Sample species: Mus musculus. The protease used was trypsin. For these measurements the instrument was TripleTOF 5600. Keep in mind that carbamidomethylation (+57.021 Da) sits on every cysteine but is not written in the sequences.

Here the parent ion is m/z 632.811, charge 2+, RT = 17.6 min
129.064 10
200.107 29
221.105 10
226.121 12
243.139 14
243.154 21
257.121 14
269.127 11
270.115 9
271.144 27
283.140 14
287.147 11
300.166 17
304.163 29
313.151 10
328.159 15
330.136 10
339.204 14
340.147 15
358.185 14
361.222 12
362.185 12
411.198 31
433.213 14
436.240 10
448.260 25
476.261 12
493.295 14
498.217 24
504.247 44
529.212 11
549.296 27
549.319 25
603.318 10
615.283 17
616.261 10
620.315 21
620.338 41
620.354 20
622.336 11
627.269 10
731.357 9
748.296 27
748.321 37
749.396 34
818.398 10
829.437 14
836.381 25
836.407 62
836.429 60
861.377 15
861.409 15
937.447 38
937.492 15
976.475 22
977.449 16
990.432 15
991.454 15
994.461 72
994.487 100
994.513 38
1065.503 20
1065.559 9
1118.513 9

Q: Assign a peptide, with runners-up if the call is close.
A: AGAAGTSEATSSVR (confidence 99%)

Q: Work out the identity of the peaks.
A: y10 994.487, y8 836.407, y6 620.338, y9 937.447, b6-H2O 411.198, b3 200.107, b4 271.144, y5 549.296, y10-H2O 976.475, y11 1065.503, a5 300.166, y10-NH3 977.449, b5 328.159, int GAAG 257.121, y3 361.222, b8-H2O 627.269, b2 129.064, y6-NH3 603.318, y8-H2O 818.398, y7-H2O 731.357

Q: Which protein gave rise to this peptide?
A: Basal cell adhesion molecule (Bcam, Q9R069), residues 122 to 135.

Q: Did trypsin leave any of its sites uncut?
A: The peptide contains none.